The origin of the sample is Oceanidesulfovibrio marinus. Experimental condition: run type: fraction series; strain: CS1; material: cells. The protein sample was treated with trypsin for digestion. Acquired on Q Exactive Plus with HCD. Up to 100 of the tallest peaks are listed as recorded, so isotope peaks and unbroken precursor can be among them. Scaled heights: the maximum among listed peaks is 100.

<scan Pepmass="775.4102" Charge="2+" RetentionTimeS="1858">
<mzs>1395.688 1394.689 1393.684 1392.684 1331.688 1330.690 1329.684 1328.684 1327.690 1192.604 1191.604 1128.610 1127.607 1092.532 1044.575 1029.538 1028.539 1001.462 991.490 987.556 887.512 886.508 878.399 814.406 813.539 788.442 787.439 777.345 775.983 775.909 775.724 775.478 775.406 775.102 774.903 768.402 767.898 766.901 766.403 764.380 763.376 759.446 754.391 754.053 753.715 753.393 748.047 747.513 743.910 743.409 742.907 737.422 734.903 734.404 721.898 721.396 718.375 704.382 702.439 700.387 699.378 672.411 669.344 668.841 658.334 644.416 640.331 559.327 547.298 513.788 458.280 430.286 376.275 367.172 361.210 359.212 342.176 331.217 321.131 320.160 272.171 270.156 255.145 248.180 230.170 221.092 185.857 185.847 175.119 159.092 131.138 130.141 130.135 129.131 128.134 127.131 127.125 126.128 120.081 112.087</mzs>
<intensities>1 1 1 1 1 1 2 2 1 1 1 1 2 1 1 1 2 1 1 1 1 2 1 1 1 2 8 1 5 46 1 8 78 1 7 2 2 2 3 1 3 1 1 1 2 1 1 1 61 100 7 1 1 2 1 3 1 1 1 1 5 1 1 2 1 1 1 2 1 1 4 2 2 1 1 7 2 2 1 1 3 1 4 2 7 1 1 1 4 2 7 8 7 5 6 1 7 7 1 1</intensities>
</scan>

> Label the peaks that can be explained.
y1 +R at 175.119; y2 +P at 272.171; y7 at 763.376; y8 +D at 878.399; y9 +I at 991.490; y10 +T at 1092.532; b1 +(+229.16)-E at 359.212; b2 +V at 458.280; b3 +T at 559.327; b4 +I at 672.411; b5 +D at 787.439; b6 +V at 886.508; b7 +T at 987.556; b8 +G at 1044.575; b9 +M(+15.99) at 1191.604; y2-NH3 at 255.145; y3-NH3 at 342.176; y7-CH4SO at 699.378; y8-CH4SO at 814.406; y10-CH4SO at 1028.539; y11-CH4SO at 1127.607; a1 at 331.217; a2 at 430.286; a4 at 644.416; a5 at 759.446; precursor-CH4SO²⁺ at 743.409; precursor-H2O²⁺ at 766.403; precursor²⁺ at 775.406; imm. R-NH3 at 112.087; tag ion at 230.170; reporter at 126.128; reporter at 127.125; reporter at 127.131; reporter at 128.134; reporter at 129.131; reporter at 130.135; reporter at 130.141; reporter at 131.138; y7-CH4SO isotope at 700.387; precursor-CH4SO²⁺ isotope at 743.910; y7 isotope at 764.380; precursor-H2O²⁺ isotope at 766.901; precursor²⁺ isotope at 775.909; b5 isotope at 788.442; b6 isotope at 887.512; y10-CH4SO isotope at 1029.538; y11-CH4SO isotope at 1128.610; b9 isotope at 1192.604

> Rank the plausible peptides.
(+229.16)-EVTIDVTGM(+15.99)SPR
Match probability: 99%

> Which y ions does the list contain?
y1, y2, y7, y8, y9 and y10.

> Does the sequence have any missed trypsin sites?
There are none.